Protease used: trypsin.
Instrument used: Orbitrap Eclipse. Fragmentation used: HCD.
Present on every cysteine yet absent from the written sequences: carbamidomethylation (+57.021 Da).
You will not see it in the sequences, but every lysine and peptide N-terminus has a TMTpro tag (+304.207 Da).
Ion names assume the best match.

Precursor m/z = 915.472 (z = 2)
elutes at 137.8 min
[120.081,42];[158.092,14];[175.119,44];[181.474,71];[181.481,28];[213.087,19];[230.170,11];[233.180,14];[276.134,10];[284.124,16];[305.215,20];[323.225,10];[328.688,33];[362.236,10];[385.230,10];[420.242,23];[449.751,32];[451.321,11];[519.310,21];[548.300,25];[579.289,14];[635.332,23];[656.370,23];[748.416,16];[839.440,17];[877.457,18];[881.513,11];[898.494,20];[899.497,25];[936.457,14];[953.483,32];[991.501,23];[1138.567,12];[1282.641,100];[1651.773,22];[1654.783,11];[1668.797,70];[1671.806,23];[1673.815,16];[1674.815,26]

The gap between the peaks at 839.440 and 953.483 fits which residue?
Observed difference: 114.043. Matching residue: asparagine (N). Residue mass: 114.043.

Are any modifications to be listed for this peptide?
Nope.

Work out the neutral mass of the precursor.
Subtract 1.00728 from the m/z and multiply the result by 2: 1828.929 Da.

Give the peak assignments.
175.119: y1 +R, 579.289: y4 +FQE, 839.440: y6 +FL, 953.483: y7 +N, 1282.641: y10 +SLE, 362.236: b1 +G, 548.300: b3 +AD, 635.332: b4 +S, 748.416: b5 +L, 877.457: b6 +E, 991.501: b7 +N, 1138.567: b8 +F, 158.092: y1-NH3, 936.457: y7-NH3, 276.134: int FQ, 120.081: imm. F, 305.215: cleaved tag

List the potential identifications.
GADSLENFLFQER, 0.99

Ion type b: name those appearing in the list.
b1, b3, b4, b5, b6, b7 and b8.

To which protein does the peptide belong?
ATP-dependent RNA helicase DDX3Y (Ddx3y, Q62095, Mus musculus), residues 452 to 464.

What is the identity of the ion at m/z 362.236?
For m/z 362.236, the assignment is b1: the first residue (G), charge 1+.

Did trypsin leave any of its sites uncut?
No missed cleavages.